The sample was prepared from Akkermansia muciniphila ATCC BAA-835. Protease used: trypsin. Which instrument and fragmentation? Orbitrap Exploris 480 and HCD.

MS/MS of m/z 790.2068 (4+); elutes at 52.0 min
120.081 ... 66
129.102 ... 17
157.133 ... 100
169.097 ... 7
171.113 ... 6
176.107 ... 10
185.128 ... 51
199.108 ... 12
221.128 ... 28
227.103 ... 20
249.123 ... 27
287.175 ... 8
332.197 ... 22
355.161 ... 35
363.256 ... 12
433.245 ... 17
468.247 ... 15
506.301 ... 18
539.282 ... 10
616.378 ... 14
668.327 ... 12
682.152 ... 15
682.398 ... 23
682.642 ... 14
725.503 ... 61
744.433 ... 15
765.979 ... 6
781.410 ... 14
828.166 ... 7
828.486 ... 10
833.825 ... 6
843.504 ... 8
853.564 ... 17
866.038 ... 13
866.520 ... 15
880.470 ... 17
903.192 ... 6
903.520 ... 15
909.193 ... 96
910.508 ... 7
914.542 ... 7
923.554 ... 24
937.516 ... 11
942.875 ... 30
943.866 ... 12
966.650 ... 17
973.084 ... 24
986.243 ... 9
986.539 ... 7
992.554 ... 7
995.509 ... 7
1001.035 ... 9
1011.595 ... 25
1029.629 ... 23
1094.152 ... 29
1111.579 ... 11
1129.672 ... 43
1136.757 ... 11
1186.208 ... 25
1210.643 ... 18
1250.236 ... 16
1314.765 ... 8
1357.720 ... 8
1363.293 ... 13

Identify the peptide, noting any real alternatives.
AIFTPEQLAELVDSIKEHGIIQPLIVRK [almost certain]

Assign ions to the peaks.
- 120.081: immonium F
- 129.102: y1-H2O+
- 157.133: a2+
- 171.113: int(GI)
- 185.128: b2+
- 199.108: int(TP)
- 221.128: int(FT-CO)
- 227.103: int(PE)
- 249.123: int(FT)
- 332.197: b3+
- 355.161: int(PEQ)
- 363.256: y6++
- 433.245: b4+
- 468.247: int(PEQL)
- 539.282: int(PEQLA)
- 668.327: int(PEQLAE)
- 725.503: y6+
- 765.979: y13++
- 833.825: y22+++
- 853.564: y7+
- 866.038: y15++
- 909.193: y24+++
- 914.542: y16-H2O++
- 923.554: y16++
- 942.875: y25+++
- 966.650: y8+
- 973.084: y17++
- 1029.629: y18++
- 1094.152: y19++
- 1129.672: y20++
- 1136.757: y10+
- 1186.208: y21++
- 1250.236: y22++
- 1314.765: y23++
- 1363.293: y24++
Apparently also in the isolation window: AFLELDHVSVVFPAVQGLLSAR (3+, m/z 790.11): y6+ 616.378, y7+ 744.433, y8+ 843.504, y10+ 1011.595, b10+ 1111.579, b11+ 1210.643, b12+ 1357.720